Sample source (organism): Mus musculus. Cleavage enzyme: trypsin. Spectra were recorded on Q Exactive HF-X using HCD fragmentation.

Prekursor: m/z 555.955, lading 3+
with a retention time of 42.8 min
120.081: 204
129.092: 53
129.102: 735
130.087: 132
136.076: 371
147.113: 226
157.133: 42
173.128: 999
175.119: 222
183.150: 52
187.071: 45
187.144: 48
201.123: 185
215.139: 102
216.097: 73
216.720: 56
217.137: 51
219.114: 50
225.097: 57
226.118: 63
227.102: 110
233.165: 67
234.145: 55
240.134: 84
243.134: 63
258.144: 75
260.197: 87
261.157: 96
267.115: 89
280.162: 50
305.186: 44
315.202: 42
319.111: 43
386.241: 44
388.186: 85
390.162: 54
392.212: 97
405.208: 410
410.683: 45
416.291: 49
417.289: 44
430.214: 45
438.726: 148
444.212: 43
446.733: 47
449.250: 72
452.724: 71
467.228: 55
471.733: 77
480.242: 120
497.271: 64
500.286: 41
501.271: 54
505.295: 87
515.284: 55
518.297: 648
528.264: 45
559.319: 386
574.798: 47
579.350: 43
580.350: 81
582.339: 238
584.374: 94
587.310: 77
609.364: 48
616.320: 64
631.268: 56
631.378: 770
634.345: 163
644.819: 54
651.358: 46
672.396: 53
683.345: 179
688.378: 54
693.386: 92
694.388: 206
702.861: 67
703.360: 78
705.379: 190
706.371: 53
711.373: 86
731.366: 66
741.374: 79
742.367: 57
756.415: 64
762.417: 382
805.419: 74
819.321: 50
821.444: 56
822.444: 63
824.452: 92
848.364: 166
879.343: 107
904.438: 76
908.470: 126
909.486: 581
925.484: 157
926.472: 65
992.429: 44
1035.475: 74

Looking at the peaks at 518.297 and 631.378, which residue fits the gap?
The residue mass of leucine or isoleucine (L/I) is 113.084, which matches the gap of 113.081.

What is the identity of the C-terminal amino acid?
Arginine [R].

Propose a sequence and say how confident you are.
{"KEKEPEYMLLTER": "99%"}

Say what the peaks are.
136.076 immonium Y | 175.119 y1 | 240.134 b2-H2O | 258.144 b2 | 386.241 b3 | 388.186 y3-NH3 | 405.208 y3 | 444.212 b7-NH3^2 | 452.724 b7^2 | 497.271 b4-H2O | 500.286 y4-H2O | 501.271 y4-NH3 | 515.284 b4 | 518.297 y4 | 631.378 y5 | 741.374 b6 | 762.417 y6 | 904.438 b7 | 908.470 y7-NH3 | 925.484 y7 | 1035.475 b8

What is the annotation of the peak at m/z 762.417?
m/z 762.417 is y6: the last 6 residues (MLLTER), charge 1+.

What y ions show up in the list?
y1, y3, y4, y5, y6 and y7.

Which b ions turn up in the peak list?
b2, b3, b4, b6, b7 and b8.